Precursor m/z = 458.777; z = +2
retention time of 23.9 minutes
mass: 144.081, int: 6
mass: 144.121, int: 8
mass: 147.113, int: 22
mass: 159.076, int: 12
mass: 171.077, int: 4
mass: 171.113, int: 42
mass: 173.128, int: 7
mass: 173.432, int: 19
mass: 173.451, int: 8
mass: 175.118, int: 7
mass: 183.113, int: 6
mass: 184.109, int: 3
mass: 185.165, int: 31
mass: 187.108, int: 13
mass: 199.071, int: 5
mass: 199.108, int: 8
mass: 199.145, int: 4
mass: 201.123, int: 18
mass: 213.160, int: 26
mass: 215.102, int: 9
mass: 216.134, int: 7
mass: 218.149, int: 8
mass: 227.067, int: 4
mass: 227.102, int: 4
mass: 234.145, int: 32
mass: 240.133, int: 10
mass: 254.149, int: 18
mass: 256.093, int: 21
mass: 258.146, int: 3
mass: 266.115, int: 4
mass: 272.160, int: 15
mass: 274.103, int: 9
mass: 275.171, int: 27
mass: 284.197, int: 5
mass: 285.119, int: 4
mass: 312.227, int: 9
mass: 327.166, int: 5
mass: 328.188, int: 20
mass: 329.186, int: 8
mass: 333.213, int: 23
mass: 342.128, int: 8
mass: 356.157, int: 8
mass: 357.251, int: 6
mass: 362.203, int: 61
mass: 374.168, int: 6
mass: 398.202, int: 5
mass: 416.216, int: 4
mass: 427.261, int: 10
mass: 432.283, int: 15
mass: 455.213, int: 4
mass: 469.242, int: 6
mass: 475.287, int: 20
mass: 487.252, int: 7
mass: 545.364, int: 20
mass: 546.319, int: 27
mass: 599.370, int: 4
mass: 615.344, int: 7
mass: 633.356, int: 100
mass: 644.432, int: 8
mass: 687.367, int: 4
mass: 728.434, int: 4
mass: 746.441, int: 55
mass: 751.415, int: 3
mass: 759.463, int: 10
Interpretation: AVISAISGAK
Probability correct: 0.99
Modifications: none; Share of listed intensity explained: 55%; Cleavages seen: 8 of 9; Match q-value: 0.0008; Source protein: ATP-dependent DNA helicase PcrA (pcrA, Q18D66); Observed mass: 915.539 Da; Order not fixed by the main ion series: A1-V2
Marked peaks: 147.113 [y1], 171.113 [b2], 185.165 [int VI-CO], 201.123 [y2-NH3], 213.160 [int VI], 218.149 [y2], 254.149 [int ISA-H2O], 258.146 [y3-NH3], 272.160 [int ISA], 275.171 [y3], 284.197 [b3], 362.203 [y4], 475.287 [y5], 546.319 [y6], 615.344 [y7-H2O], 633.356 [y7], 728.434 [y8-H2O], 746.441 [y8]
Likely also present: GTDVLVVSK (2+), giving 159.076 [b2], 234.145 [y2], 274.103 [b3], 333.213 [y3], 432.283 [y4], 545.364 [y5], 644.432 [y6], 759.463 [y7]

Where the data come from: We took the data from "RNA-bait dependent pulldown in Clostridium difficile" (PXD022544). This one is from Clostridioides difficile 630. Recorded for this sample: strain: 630; material: cell lysate; extract: RNA-bait pull-down eluate (streptavidin beads). The proteins had been digested by trypsin. MS instrument: Orbitrap Fusion | fragmentation: HCD.